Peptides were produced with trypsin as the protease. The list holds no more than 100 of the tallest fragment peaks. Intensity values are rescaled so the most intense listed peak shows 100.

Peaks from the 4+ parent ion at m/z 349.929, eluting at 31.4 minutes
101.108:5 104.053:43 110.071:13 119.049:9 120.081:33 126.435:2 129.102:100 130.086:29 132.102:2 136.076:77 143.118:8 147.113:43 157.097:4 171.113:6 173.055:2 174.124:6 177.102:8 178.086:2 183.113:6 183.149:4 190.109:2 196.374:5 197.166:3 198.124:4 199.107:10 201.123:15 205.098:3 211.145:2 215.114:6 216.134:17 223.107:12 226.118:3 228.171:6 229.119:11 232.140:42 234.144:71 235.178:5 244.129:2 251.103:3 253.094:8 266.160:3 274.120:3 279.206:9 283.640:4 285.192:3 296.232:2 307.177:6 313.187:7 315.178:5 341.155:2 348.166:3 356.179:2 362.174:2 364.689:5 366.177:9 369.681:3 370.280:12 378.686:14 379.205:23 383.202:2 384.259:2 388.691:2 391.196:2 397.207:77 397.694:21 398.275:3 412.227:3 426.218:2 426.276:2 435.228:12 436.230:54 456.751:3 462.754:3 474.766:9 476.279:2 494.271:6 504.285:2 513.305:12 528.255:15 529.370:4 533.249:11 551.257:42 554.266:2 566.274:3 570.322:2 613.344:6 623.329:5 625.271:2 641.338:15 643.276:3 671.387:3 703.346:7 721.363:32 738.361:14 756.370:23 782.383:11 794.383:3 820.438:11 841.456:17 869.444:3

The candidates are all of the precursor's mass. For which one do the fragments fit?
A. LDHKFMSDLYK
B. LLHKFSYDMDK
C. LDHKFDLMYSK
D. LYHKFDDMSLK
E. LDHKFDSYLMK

The answer is C, LDHKFDLMYSK. b and y ions matched in the spectrum: 7 for A, 1 for B, 13 for C, 1 for D and 7 for E.

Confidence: very strong
Fragment annotation: 147.113 -> y1, 234.144 -> y2, 397.207 -> y3, 199.107 -> y3^2, 528.255 -> y4, 229.119 -> b2, 366.177 -> b3, 494.271 -> b4, 641.338 -> b5, 756.370 -> b6, 378.686 -> b6^2, 869.444 -> b7, 435.228 -> b7^2, 129.102 -> y1-18, 130.086 -> y1-17, 216.134 -> y2-18, 348.166 -> b3-18, 623.329 -> b5-18, 738.361 -> b6-18, 369.681 -> b6-18^2, 426.218 -> b7-18^2, 201.123 -> a2, 613.344 -> a5, 841.456 -> a7, 223.107 -> YS-28 internal, 251.103 -> YS internal, 253.094 -> DH internal, 266.160 -> HK internal, 391.196 -> KFD internal, 504.285 -> KFDL internal, 101.108 -> imm K, 104.053 -> imm M, 110.071 -> imm H, 120.081 -> imm F, 136.076 -> imm Y